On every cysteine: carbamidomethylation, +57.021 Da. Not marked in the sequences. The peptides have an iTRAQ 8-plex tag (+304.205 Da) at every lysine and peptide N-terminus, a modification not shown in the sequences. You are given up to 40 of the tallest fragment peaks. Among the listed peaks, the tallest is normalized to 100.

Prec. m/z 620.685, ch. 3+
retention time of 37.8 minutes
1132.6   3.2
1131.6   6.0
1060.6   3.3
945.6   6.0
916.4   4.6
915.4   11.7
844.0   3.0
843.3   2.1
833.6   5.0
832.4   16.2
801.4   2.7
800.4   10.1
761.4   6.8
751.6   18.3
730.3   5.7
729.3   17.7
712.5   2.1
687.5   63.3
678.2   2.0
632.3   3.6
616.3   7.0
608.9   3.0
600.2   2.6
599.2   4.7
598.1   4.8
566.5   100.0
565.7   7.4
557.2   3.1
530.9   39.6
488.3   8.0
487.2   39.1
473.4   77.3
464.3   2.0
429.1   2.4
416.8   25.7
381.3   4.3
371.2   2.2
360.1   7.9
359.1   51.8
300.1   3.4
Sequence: TLLEAIDAIEQPSR
Assignment confidence: firm
Alternatives: n/a
Mods: only the fixed ones; Formula: C74[13C]7H138N21[15N]O27; Monoisotopic mass: 1859.0307 Da; Explained intensity: 92%; Bonds covered: 9 of 13; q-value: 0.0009; Neutral mass: 1859.033 Da; Residues the ladder does not order: T1-L3, P12-R14
Fragment ions: 359.1 y3+, 360.1 y3+ M+1, 416.8 b5++, 473.4 b6++, 487.2 y4+, 488.3 y4+ M+1, 530.9 b7++, 566.5 b8++, 616.3 y5+, 632.3 b3+, 687.5 b10++, 729.3 y6+, 730.3 y6+ M+1, 751.6 b11++, 761.4 b4+, 800.4 y7+, 801.4 y7+ M+1, 832.4 b5+, 833.6 b5+ M+1, 915.4 y8+, 916.4 y8+ M+1, 945.6 b6+, 1060.6 b7+, 1131.6 b8+, 1132.6 b8+ M+1

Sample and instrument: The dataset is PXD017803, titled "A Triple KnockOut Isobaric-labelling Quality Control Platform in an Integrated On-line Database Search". This one is from Saccharomyces cerevisiae. Enzyme used for proteolysis: trypsin. Peptides were fragmented with CID. The fragment scans are low resolution (about ±0.5 m/z).